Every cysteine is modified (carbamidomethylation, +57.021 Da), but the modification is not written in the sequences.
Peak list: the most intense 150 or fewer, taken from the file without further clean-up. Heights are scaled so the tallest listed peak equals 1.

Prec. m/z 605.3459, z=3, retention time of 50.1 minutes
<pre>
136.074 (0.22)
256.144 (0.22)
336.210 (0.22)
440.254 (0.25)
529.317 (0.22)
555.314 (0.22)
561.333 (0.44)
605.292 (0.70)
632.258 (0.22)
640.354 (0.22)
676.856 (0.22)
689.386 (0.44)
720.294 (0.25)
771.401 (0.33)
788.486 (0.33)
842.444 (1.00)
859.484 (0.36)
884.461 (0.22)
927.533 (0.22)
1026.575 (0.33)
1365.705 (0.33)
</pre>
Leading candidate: GSRVEIEAIAVQGPFIK
Probability: 90%
Modified residues: none
Mass error: +3.4 ppm
Explained intensity: 36%
Bond coverage: 5 of 16
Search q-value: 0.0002
Protein: 2-iminobutanoate/2-iminopropanoate deaminase (Rida, P52760)
Protein positions: 118-134
Protein's organism: Mus musculus
Neutral mass: 1813.016 Da
Residues whose order the peaks leave open: G1-E7, I9-A10, G13-K17
Fragment ions: y5+ = 561.333, y6+ = 689.386, b7+ = 771.401, b8+ = 842.444, b10+ = 1026.575

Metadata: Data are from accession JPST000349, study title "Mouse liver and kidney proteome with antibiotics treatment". Organism(s): Mus musculus. Proteins were subjected to digestion with trypsin. Tandem mass spectra were obtained on TripleTOF 5600.